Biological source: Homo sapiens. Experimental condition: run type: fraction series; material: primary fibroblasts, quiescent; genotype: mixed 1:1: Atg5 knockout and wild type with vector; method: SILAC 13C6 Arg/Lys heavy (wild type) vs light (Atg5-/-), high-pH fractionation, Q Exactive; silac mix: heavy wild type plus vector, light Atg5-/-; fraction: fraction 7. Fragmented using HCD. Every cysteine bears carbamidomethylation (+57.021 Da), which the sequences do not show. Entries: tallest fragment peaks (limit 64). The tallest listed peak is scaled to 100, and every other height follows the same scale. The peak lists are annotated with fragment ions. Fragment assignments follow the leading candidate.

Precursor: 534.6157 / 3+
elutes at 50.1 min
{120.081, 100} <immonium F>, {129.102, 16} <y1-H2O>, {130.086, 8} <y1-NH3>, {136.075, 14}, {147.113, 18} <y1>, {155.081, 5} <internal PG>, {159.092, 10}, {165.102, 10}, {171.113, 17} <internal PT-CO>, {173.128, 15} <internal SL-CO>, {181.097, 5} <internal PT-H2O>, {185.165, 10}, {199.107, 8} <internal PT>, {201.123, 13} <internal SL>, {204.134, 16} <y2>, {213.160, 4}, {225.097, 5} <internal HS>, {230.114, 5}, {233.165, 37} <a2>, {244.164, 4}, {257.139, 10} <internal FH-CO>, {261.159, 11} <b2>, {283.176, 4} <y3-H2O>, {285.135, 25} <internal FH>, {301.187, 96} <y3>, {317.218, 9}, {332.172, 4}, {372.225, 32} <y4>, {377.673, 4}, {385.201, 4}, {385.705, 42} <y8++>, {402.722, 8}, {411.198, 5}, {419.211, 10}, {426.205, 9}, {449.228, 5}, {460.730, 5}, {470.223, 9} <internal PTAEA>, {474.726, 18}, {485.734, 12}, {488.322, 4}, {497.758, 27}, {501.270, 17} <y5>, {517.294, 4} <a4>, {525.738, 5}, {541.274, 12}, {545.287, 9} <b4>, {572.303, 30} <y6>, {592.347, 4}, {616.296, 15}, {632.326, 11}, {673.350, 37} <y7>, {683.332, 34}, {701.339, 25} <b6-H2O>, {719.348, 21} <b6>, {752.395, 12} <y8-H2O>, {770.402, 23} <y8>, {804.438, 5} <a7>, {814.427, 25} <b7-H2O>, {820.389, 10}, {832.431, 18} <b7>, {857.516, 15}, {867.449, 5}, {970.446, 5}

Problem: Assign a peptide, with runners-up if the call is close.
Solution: FIFHSSLPTAEAPGK
Probability: 0.99
Runners-up: none

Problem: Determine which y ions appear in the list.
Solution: y1, y2, y3, y4, y5, y6, y7 and y8.

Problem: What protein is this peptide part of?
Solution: Protein transport protein Sec24D (SEC24D, O94855), residues 578 to 592.

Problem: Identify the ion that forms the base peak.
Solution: m/z 120.081: immonium F, the immonium ion of phenylalanine.

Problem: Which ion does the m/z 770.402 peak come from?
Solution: m/z 770.402 is identified as y8, representing the last 8 residues (PTAEAPGK), charge 1+.